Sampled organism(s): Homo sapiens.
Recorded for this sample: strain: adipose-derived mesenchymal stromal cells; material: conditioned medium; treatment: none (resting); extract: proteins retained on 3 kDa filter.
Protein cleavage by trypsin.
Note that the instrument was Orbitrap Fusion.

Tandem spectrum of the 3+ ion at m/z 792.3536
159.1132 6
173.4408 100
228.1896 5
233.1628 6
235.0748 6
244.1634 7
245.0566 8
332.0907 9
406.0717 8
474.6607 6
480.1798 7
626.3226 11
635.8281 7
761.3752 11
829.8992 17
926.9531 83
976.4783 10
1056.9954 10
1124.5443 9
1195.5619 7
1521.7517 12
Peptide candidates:
  C[Carboxymethyl]TC[Carboxymethyl]VPPHPQTAFC[Carboxymethyl]NSDLVIR | probable
Elemental formula: C100H155N27O34S3
Monoisotopic mass: 2374.0392 Da
Intensity explained: 52%
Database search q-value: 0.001
Protein's organism: Homo sapiens
Peptide ends: one end was not made by the enzyme
Order not fixed by the main ion series: C1-T2, P8-T10, F12-R20
Peak labels:
y(9): 1124.5443
y(10): 1195.5619
y(13): 1521.7517
y(13)++: 761.3752
y(14)++: 829.8992
y(16)++: 926.9531
y(17)++: 976.4783
y(18)++: 1056.9954
b(2)-H2O: 245.0566
b(3)-H2O: 406.0717
a(2): 235.0748